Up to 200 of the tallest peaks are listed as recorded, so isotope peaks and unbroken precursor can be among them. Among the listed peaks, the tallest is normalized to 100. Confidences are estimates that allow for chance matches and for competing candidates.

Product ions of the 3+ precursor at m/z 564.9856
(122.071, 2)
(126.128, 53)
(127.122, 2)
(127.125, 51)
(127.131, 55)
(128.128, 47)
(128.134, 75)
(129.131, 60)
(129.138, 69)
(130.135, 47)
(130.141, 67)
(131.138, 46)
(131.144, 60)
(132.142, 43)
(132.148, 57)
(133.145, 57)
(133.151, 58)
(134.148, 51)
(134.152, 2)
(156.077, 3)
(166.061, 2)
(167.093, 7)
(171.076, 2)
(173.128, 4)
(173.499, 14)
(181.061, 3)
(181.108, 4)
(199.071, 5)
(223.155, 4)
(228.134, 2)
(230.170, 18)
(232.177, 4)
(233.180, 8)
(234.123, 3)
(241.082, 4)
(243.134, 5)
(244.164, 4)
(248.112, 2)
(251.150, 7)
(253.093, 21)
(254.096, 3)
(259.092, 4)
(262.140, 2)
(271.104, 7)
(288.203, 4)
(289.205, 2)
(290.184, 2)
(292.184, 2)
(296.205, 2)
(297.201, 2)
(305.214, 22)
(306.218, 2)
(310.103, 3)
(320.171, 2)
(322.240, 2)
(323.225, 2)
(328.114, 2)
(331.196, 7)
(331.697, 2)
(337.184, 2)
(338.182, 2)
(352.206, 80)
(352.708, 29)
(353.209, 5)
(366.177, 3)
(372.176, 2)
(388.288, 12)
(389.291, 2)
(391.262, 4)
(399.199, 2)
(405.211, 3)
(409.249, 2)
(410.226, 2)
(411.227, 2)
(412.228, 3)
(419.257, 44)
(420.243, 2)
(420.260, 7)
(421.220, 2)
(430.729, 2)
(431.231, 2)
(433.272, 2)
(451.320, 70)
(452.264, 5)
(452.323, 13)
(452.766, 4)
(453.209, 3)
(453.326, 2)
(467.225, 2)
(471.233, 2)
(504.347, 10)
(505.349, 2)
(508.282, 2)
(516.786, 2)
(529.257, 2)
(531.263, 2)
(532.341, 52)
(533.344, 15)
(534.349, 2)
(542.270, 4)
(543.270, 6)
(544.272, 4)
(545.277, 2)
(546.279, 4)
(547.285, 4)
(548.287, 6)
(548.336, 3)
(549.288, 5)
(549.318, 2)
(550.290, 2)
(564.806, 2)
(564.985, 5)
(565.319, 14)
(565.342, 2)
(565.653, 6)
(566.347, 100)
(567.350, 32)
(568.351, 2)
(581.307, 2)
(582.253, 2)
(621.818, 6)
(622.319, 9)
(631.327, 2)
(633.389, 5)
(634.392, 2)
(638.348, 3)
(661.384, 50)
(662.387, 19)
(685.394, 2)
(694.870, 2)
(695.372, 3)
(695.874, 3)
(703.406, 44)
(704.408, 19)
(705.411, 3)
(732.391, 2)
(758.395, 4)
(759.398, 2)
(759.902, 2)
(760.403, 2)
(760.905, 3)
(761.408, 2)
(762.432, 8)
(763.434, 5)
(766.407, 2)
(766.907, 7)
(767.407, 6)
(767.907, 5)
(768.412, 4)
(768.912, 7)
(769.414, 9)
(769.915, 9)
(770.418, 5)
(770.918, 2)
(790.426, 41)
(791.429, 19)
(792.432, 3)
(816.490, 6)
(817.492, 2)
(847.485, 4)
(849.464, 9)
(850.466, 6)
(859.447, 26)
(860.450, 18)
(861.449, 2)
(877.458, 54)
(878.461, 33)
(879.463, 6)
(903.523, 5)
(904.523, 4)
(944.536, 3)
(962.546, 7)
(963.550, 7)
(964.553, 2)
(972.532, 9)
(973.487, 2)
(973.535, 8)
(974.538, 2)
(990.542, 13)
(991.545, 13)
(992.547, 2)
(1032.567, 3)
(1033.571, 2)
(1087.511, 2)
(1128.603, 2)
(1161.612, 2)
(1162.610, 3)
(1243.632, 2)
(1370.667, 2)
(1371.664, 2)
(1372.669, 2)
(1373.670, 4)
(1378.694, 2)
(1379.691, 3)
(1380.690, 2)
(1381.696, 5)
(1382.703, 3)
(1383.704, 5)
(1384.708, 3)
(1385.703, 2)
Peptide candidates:
- (+304.21)-NLEESLHDK(+304.21): 99%
Mods: a TMTpro tag on the N-terminus and a TMTpro tag on K9
Formula: C61[13C]14H123N15[15N]4O24
Error: +0.6 ppm
Explained intensity: 78%
Protein: PTPRF interacting protein alpha 2 (Ppfia2, A0A8I6AM56)
Matched peaks: 126.128 = tag reporter, 127.122 = tag reporter, 127.125 = tag reporter, 127.131 = tag reporter, 128.128 = tag reporter, 128.134 = tag reporter, 129.131 = tag reporter, 129.138 = tag reporter, 130.135 = tag reporter, 130.141 = tag reporter, 131.138 = tag reporter, 131.144 = tag reporter, 132.142 = tag reporter, 132.148 = tag reporter, 133.145 = tag reporter, 133.151 = tag reporter, 134.148 = tag reporter, 134.152 = tag reporter, 223.155 = int LH-CO, 241.082 = int EE-H2O, 243.134 = int LE, 251.150 = int LH, 253.093 = int HD, 254.096 = int HD M+1, 259.092 = int EE, 305.214 = whole tag, 306.218 = whole tag M+1, 320.171 = int SLH-H2O, 338.182 = int SLH, 352.206 = y3(2+), 352.708 = y3(2+) M+1, 353.209 = y3(2+) M+2, 366.177 = int LHD, 372.176 = int LEE, 391.262 = a1, 419.257 = b1, 420.260 = b1 M+1, 451.320 = y1, 452.264 = y5(2+), 452.323 = y1 M+1, 452.766 = y5(2+) M+1, 453.209 = int SLHD, 453.326 = y1 M+2, 467.225 = int ESLH, 504.347 = a2, 505.349 = a2 M+1, 516.786 = y6(2+), 532.341 = b2, 533.344 = b2 M+1, 534.349 = b2 M+2, 548.336 = y2-H2O, 549.318 = y2-NH3, 564.985 = parent(3+), 581.307 = y7(2+), 621.818 = b8(2+), 633.389 = a3, 634.392 = a3 M+1, 661.384 = b3, 662.387 = b3 M+1, 685.394 = y3-H2O, 703.406 = y3, 704.408 = y3 M+1, 705.411 = y3 M+2, 762.432 = a4, 763.434 = a4 M+1, 790.426 = b4, 791.429 = b4 M+1, 792.432 = b4 M+2, 816.490 = y4, 817.492 = y4 M+1, 849.464 = a5, 850.466 = a5 M+1, 859.447 = b5-H2O, 860.450 = b5-H2O M+1, 861.449 = b5-H2O M+2, 877.458 = b5, 878.461 = b5 M+1, 879.463 = b5 M+2, 903.523 = y5, 904.523 = y5 M+1, 962.546 = a6, 963.550 = a6 M+1, 964.553 = a6 M+2, 972.532 = b6-H2O, 973.535 = b6-H2O M+1, 974.538 = b6-H2O M+2, 990.542 = b6, 991.545 = b6 M+1, 992.547 = b6 M+2, 1032.567 = y6, 1033.571 = y6 M+1, 1161.612 = y7

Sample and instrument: Biological source: Rattus norvegicus. The sample: material: whole brain. Enzymatic digestion was performed using trypsin. For these measurements the instrument was Orbitrap Fusion and fragmentation was done by HCD.